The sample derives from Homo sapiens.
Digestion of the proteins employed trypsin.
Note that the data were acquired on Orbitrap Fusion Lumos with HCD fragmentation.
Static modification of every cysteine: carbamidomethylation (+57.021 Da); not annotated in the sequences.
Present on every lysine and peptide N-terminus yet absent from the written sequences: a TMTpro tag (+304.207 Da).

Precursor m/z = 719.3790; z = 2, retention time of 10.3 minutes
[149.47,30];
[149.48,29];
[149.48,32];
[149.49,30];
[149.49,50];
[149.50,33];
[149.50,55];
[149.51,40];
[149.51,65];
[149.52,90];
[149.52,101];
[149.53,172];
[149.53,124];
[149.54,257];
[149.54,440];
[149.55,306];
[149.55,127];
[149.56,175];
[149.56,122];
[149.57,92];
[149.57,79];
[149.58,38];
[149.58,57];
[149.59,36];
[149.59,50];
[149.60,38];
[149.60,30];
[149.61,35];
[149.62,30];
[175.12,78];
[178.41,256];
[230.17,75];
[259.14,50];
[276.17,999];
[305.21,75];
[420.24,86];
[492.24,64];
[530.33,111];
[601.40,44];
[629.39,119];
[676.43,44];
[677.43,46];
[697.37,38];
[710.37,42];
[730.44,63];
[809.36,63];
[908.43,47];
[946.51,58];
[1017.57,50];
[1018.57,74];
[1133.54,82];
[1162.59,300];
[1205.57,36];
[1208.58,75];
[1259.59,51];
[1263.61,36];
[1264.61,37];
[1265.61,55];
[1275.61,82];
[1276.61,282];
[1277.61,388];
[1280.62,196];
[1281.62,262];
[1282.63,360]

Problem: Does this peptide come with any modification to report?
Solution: None to report.

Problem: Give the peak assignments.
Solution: 175.12 -> y1 +R, 276.17 -> y2 +T, 492.24 -> y4 +TD, 809.36 -> y7 +TSE, 908.43 -> y8 +V, 530.33 -> b2 +PQ, 629.39 -> b3 +V, 730.44 -> b4 +T, 946.51 -> b6 +SE, 1162.59 -> b8 +TD, 259.14 -> y2-NH3, 601.40 -> a3, 710.37 -> precursor-H2O++, 305.21 -> cleaved tag

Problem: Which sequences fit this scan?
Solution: PQVTSETDTR (confidence 99%)